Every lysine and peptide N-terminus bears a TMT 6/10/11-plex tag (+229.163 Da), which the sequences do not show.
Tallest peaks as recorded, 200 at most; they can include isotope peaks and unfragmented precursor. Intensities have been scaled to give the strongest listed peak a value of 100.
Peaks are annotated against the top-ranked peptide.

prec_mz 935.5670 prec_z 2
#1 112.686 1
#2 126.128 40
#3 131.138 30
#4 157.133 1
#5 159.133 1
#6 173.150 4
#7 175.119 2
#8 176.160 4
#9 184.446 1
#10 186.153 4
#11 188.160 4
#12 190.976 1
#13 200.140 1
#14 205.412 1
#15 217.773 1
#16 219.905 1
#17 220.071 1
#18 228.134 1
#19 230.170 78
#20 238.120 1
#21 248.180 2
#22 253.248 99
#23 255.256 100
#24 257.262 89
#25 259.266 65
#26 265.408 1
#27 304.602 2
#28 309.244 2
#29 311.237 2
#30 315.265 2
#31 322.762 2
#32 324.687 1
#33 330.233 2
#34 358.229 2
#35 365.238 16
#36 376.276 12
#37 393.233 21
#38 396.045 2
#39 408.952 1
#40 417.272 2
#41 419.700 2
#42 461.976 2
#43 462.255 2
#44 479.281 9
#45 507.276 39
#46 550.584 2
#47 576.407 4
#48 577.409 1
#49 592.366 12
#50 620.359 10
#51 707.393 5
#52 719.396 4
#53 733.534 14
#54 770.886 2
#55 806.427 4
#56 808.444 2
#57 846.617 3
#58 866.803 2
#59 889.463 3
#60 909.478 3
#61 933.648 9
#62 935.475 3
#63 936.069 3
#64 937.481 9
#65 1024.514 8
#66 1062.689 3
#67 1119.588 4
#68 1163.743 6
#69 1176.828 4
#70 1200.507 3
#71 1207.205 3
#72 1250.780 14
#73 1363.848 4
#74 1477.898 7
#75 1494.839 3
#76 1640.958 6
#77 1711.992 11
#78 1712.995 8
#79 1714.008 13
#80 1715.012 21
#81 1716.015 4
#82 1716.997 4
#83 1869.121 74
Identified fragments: y1 at 376.276, y2 at 733.534, y3 at 846.617, y4 at 933.648, y5 at 1062.689, y6 at 1163.743, y7 at 1250.780, y8 at 1363.848, y9 at 1477.898, b1 at 393.233, b2 at 507.276, b3 at 620.359, b4 at 707.393, b5 at 808.444, b6 at 937.481, b7 at 1024.514, b8-H2O at 1119.588, a1 at 365.238, a2 at 479.281, a3 at 592.366, whole tag at 230.170, reporter ion at 126.128, reporter ion at 131.138
Interpretation: YNISTESIKK (prob. 99%)
Modifications: only the fixed ones; Theoretical neutral mass: 1869.1180 Da; Precursor mass error: +0.8 ppm; Bond coverage: 9 of 9; Source protein: Oil body-associated protein 2A (KIW84_015179, A0A9D5BQ22); Position in protein: 196-205; Protein's organism: Pisum sativum; Observed mass: 1869.119 Da; Order taken from the database: none

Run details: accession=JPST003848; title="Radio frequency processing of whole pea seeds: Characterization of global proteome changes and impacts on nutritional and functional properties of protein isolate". The sample is from Lathyrus oleraceus subsp. oleraceus. Sample conditions: material: seed protein isolate. Digested with trypsin. Spectrometer: Q Exactive.